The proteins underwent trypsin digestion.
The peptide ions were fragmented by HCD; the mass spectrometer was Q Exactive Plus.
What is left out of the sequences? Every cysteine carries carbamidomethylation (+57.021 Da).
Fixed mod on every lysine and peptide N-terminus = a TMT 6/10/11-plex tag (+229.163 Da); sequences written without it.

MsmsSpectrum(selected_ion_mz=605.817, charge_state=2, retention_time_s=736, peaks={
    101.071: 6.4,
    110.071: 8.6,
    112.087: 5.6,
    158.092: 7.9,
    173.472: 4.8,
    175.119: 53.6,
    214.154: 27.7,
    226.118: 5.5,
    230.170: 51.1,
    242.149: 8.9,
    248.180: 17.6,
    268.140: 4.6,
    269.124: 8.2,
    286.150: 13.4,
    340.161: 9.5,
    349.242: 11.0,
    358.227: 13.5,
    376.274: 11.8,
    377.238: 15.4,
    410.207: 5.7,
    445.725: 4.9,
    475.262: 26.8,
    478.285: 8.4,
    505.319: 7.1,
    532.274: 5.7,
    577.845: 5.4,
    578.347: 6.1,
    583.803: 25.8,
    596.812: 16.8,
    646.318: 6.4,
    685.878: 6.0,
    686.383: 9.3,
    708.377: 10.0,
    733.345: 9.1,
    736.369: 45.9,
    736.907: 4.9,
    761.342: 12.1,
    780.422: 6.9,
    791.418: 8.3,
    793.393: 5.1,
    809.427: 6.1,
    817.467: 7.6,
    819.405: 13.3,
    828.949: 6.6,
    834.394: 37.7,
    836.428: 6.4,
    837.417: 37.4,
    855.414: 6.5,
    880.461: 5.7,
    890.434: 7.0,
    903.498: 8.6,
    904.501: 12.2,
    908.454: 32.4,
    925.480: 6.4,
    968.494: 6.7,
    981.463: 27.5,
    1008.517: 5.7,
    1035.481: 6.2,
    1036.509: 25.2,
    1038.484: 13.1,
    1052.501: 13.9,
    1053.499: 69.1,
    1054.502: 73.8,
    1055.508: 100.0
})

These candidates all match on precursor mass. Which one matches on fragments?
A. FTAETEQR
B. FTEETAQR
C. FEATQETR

It is B, FTEETAQR. How many b and y ions match? 7 for A, 10 for B and 4 for C.

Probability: 99%
Fragment ions: imm Q at 101.071 | imm R-NH3 at 112.087 | y(1)-NH3 at 158.092 | y(1) at 175.119 | tag ion at 230.170 | y(2)-NH3 at 286.150 | a(1) at 349.242 | b(1) at 377.238 | y(4) at 475.262 | b(2) at 478.285 | parent-H2O^2+ at 596.812 | a(4) at 708.377 | y(6) at 733.345 | b(4) at 736.369 | a(5) at 809.427 | b(5)-H2O at 819.405 | y(7) at 834.394 | b(5) at 837.417 | a(6) at 880.461 | b(6) at 908.454 | a(7) at 1008.517 | b(7) at 1036.509